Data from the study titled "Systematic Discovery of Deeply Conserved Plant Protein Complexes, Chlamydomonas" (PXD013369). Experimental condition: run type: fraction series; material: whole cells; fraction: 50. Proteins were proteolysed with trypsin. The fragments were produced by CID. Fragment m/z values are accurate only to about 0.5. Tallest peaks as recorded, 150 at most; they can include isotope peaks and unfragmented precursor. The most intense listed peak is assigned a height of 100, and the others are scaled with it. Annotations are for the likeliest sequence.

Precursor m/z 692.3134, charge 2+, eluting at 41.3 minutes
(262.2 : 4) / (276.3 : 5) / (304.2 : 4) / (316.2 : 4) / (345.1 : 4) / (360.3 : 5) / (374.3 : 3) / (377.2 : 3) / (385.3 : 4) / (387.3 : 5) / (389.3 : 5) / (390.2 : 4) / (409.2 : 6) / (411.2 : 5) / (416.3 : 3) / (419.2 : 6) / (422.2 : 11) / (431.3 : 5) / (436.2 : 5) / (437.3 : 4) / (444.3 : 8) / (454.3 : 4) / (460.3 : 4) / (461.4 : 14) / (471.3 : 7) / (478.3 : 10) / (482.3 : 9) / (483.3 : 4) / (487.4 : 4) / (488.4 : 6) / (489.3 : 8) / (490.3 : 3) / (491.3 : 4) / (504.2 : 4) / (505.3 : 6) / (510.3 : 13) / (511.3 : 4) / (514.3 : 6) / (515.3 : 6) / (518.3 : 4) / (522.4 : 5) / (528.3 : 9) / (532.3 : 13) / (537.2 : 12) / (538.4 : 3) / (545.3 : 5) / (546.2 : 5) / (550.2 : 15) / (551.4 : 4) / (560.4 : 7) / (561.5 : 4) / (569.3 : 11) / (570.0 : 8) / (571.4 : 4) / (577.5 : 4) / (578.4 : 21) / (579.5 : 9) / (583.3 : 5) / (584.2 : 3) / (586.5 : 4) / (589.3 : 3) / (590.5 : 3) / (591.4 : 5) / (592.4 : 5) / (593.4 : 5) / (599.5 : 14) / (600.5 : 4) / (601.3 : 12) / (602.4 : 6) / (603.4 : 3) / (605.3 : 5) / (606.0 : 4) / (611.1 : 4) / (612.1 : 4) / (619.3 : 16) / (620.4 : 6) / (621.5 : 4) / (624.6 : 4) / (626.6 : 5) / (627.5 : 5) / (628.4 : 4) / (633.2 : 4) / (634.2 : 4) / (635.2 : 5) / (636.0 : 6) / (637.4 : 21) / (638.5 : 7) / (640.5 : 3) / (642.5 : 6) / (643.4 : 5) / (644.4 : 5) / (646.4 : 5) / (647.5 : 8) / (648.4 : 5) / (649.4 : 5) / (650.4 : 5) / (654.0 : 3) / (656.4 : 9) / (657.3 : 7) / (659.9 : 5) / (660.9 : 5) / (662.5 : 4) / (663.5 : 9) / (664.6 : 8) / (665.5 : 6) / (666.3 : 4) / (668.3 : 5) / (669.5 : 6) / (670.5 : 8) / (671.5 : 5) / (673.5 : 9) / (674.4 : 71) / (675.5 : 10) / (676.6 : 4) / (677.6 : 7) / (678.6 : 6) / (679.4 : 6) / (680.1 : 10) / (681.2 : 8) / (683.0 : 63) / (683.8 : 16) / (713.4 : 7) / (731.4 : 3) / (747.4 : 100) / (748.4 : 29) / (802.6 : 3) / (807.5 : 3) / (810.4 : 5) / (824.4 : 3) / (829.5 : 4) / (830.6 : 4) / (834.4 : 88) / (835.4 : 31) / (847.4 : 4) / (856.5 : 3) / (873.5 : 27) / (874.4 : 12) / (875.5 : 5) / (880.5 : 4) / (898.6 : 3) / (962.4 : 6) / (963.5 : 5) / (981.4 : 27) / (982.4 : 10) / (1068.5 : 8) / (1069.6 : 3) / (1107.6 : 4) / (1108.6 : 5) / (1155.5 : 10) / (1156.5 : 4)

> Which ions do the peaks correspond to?
y2+	262.2
y3+	422.2
y4+	537.2
y6+	747.4
y7+	834.4
y8+	981.4
y9+	1068.5
y10+	1155.5
y10++	578.4
b3+	316.2
b5+	550.2
b6+	637.4
b8+	847.4
b9+	962.4
b4-H2O+	385.3
b5-H2O+	532.3
b6-H2O+	619.3
parent-H2O++	683.0
y4+ 13C	538.4
b5+ 13C	551.4
b6-H2O+ 13C	620.4
b6+ 13C	638.5
y6+ 13C	748.4
y7+ 13C	835.4
y8+ 13C	982.4
y9+ 13C	1069.6
y10+ 13C	1156.5

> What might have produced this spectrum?
LDSSFSPLDC(+57.02)SR (near certain)

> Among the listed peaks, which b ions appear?
b3, b5, b6, b8 and b9.

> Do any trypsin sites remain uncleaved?
Zero.

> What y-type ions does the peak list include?
y2, y3, y4, y6, y7, y8, y9 and y10.